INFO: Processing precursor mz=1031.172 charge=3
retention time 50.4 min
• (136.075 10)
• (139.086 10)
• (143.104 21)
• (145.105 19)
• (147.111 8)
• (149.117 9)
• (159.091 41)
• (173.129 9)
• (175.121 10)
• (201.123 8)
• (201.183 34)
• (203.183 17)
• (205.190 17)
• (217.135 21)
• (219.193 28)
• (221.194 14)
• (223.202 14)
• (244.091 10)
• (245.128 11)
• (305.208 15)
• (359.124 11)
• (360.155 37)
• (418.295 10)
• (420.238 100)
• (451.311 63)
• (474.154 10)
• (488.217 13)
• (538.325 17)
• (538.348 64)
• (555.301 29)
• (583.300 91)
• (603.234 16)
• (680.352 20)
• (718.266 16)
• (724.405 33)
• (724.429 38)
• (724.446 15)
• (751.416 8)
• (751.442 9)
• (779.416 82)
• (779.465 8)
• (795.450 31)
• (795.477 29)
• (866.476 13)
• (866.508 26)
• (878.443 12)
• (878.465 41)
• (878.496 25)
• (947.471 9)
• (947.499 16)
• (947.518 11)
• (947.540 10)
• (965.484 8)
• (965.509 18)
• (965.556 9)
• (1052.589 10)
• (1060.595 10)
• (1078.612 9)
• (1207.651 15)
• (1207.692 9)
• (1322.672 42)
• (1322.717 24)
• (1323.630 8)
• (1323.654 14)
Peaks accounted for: 451.31 is y1 +K[iTRAQ8plex], 538.35 is y2 +S, 724.43 is y3 +W, 795.48 is y4 +A, 866.51 is y5 +A, 1052.59 is y6 +W, 420.24 is b1 +[iTRAQ8plex]-D, 583.30 is b2 +Y, 680.35 is b3 +P, 779.42 is b4 +V, 878.50 is b5 +V, 965.51 is b6 +S, 1078.61 is b7 +I, 1207.65 is b8 +E, 1322.67 is b9 +D, 947.52 is b6-H2O, 1060.60 is b7-H2O, 555.30 is a2, 173.13 is int SI-CO, 201.12 is int SI, 217.14 is int PF-CO, 244.09 is int DQ, 245.13 is int PF, 360.16 is int DPF, 488.22 is int PFDQ, 718.27 is int PFDQDD, 136.08 is imm Y, 159.09 is imm W
Sequence: [iTRAQ8plex]-DYPVVSIEDPFDQDDWAAWSK[iTRAQ8plex] (firm)
PTMs: an iTRAQ 8-plex tag on the N-terminus and an iTRAQ 8-plex tag on K21 | Chemical formula: C128[13C]14H203N31[15N]2O44 | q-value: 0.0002 | Protein's organism: Felis catus | Neutral mass: 3090.494 Da | Order taken from the database: P10-D15

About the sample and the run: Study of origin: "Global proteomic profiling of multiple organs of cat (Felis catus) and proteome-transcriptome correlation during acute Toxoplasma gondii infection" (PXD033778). Derived from Felis catus. Sample conditions: time: 7 days post-infection. Enzyme: trypsin. MS used: TripleTOF 5600.